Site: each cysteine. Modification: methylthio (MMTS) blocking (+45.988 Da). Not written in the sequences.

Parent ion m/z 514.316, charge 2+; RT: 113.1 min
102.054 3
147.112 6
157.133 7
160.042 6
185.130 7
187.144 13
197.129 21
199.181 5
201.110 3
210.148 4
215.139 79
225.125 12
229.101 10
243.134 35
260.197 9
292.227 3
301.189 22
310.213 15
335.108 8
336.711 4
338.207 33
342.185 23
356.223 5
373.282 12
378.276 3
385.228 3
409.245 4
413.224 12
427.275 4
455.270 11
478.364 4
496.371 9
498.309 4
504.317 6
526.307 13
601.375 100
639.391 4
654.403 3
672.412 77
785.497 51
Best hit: ELIAPMLLK
Probability correct: 99%
Modifications: none
Formula: C48H86N10O12S
Theoretical neutral mass: 1026.6147 Da
Backbone bonds with an ion: 7 of 8
Source protein: D-lactate dehydratase (HPBE_LOCUS6647, A0A183FID5)
Position in protein: 176-184
Peak assignments: a1 (102.054), y1 (147.112), int(IA-CO) (157.133), int(IA) (185.130), a2 (215.139), b2-H2O (225.125), int(PM) (229.101), b2 (243.134), y2 (260.197), y5^2 (301.189), y6^2 (336.711), b3-H2O (338.207), int(PML) (342.185), y3 (373.282), b4-H2O (409.245), int(IAPM) (413.224), int(PMLL) (455.270), y4 (504.317), y5 (601.375), y6 (672.412), y7 (785.497)

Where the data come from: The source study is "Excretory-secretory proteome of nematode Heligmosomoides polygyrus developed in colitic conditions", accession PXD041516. Derived from Heligmosomoides polygyrus bakeri. The sample: material: excretory-secretory products; time: L4 stage (6 days post infection). Digestion: trypsin. The spectra were recorded on LTQ Orbitrap Elite.